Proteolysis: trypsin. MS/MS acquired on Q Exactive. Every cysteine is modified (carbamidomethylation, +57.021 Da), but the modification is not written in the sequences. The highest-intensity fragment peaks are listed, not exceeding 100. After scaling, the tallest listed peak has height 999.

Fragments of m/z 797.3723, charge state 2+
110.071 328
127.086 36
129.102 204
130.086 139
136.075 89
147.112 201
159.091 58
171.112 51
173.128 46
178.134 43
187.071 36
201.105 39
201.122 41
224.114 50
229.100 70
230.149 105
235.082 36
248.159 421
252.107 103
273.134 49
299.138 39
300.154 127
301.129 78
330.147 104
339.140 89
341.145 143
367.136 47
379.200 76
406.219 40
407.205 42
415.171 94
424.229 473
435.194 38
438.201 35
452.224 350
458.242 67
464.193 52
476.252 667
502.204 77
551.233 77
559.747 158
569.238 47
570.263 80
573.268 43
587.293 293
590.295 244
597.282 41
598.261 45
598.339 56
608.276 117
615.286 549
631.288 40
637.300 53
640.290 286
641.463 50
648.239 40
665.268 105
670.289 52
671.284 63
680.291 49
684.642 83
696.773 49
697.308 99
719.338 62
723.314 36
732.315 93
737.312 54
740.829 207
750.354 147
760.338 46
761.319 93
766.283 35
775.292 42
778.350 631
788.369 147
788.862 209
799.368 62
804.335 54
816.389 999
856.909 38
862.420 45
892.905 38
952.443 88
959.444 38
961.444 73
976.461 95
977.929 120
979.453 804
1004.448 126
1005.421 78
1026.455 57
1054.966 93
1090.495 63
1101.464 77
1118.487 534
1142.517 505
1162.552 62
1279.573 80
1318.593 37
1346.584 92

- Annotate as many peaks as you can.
  - 147.112: y1 +K
- 248.159: y2 +T
- 379.200: y3 +M
- 476.252: y4 +P
- 590.295: y5 +N
- 719.338: y6 +E
- 816.389: y7 +P
- 979.453: y8 +Y
- 1142.517: y9 +Y
- 1279.573: y10 +H
- 640.290: y10^2
- 697.308: y11^2 +N
- 740.829: y12^2 +S
- 201.122: b2 +IS
- 452.224: b4 +NH
- 615.286: b5 +Y
- 778.350: b6 +Y
- 438.201: b7^2 +P
- 1004.448: b8 +E
- 1118.487: b9 +N
- 559.747: b9^2
- 608.276: b10^2 +P
- 1346.584: b11 +M
- 129.102: y1-H2O
- 130.086: y1-NH3
- 230.149: y2-H2O
- 458.242: y4-H2O
- 573.268: y5-NH3
- 799.368: y7-NH3
- 961.444: y8-H2O
- 631.288: y10-H2O^2
- 732.315: y12-NH3^2
- 435.194: b4-NH3
- 597.282: b5-H2O
- 598.261: b5-NH3
- 760.338: b6-H2O
- 761.319: b6-NH3
- 1101.464: b9-NH3
- 551.233: b9-NH3^2
- 173.128: a2
- 424.229: a4
- 587.293: a5
- 750.354: a6
- 1090.495: a9
- 1318.593: a11
- 788.369: prec-H2O^2
- 788.862: prec-NH3^2
- 201.105: internal PM-CO
- 224.114: internal NH-CO
- 229.100: internal PM
- 252.107: internal NH
- 273.134: internal HY-CO
- 301.129: internal HY
- 330.147: internal PMT
- 339.140: internal SNH
- 341.145: internal PEN
- 415.171: internal NHY
- 464.193: internal HYY
- 502.204: internal SNHY
- 569.238: internal PENPM
- 670.289: internal PENPMT
- 110.071: imm H
- 136.075: imm Y

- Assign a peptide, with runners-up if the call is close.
  ISNHYYPENPMTK
Estimated confidence: 0.99
Other possibilities: none close

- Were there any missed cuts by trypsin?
  There are none.

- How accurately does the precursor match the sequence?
  Theoretical m/z 797.3719; mass error +0.5 ppm.